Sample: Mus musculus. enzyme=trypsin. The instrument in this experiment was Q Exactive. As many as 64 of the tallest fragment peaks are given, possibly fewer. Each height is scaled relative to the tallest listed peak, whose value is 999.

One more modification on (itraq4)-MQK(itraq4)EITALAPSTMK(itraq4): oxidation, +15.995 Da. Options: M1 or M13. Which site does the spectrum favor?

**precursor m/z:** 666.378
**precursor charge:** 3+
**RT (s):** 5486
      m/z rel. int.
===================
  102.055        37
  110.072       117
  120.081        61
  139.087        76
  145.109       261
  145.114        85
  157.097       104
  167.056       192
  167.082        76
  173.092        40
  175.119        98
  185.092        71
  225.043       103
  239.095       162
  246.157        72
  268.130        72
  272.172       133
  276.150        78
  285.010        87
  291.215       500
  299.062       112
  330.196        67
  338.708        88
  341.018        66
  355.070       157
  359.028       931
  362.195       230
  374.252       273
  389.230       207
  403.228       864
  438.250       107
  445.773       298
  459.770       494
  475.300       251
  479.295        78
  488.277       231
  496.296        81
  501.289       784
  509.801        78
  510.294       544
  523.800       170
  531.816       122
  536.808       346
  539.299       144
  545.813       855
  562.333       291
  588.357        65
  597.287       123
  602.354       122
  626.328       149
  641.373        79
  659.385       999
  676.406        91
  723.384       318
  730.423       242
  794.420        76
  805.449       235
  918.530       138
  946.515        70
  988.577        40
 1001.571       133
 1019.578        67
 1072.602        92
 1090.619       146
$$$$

The modification is assigned to M13: (itraq4)-MQK(itraq4)EITALAPSTM(ox)K(itraq4). Checked against b4++ at 403.228, b6++ at 510.294 and b7++ at 545.813: M13 fits, no fit for M1.

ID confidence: 0.99
Fragment ions: 102.055 imm(E), 145.109 whole tag, 157.097 PS-CO internal, 167.082 PS-H2O internal, 173.092 TA internal, 185.092 PS internal, 276.150 b1+, 291.215 y1+, 330.196 b3-NH3++, 338.708 b3++, 362.195 y5++, 374.252 y2-CH4SO+, 403.228 b4++, 438.250 y2+, 459.770 b5++, 475.300 y3-CH4SO+, 501.289 b6-H2O++, 510.294 b6++, 536.808 b7-H2O++, 539.299 y3+, 545.813 b7++, 562.333 y4-CH4SO+, 602.354 b8++, 626.328 y4+, 659.385 b3-NH3+, 676.406 b3+, 723.384 y5+, 730.423 y6-CH4SO+, 794.420 y6+, 805.449 b4+, 918.530 b5+, 1001.571 b6-H2O+, 1019.578 b6+, 1072.602 b7-H2O+, 1090.619 b7+